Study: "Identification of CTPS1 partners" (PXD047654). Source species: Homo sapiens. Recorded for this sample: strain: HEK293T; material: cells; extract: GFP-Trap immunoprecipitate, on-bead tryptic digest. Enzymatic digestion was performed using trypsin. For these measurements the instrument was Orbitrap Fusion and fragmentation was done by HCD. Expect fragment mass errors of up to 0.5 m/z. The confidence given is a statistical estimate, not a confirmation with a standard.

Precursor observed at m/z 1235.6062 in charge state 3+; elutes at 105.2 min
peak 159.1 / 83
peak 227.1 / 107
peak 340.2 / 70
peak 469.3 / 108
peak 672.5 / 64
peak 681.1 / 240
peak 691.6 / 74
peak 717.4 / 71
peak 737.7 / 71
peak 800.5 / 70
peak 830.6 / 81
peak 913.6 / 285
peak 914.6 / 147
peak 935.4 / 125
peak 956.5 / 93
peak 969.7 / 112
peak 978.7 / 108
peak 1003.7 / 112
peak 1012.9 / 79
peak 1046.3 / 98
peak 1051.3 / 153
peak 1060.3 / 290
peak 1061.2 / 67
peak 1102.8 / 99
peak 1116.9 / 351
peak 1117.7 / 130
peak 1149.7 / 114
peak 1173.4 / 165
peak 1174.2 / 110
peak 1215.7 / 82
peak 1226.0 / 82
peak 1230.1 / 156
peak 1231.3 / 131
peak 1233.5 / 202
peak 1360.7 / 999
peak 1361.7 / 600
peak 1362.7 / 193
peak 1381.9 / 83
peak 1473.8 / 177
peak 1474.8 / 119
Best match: KELKEGDIPEIEWWDSYIIPNGFDLTEENPK
Probability: 0.90
PTMs: none; Theoretical neutral mass: 3703.7934 Da; Precursor error: +0.9 ppm; Backbone bonds with an ion: 11 of 30; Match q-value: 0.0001; Protein match: U4/U6 small nuclear ribonucleoprotein Prp3 (PRPF3, O43395); Organism: Homo sapiens; Precursor neutral mass: 3703.797 Da
Annotation: 159.1 is Imm-W, 227.1 is y2-NH3, 340.2 is y3-H2O, 469.3 is y4-H2O, 681.1 is y12++, 691.6 is b12++, 717.4 is y6, 737.7 is y13++, 800.5 is b7, 830.6 is y7, 913.6 is b8, 914.6 is b8 M+1, 935.4 is b15++, 969.7 is b16-H2O++, 978.7 is b16++, 1051.3 is b17-H2O++, 1060.3 is b17++, 1116.9 is b18++ or b28+++, 1149.7 is y10, 1173.4 is b19++, 1360.7 is y12, 1361.7 is y12 M+1, 1381.9 is b12, 1473.8 is y13, 1474.8 is y13 M+1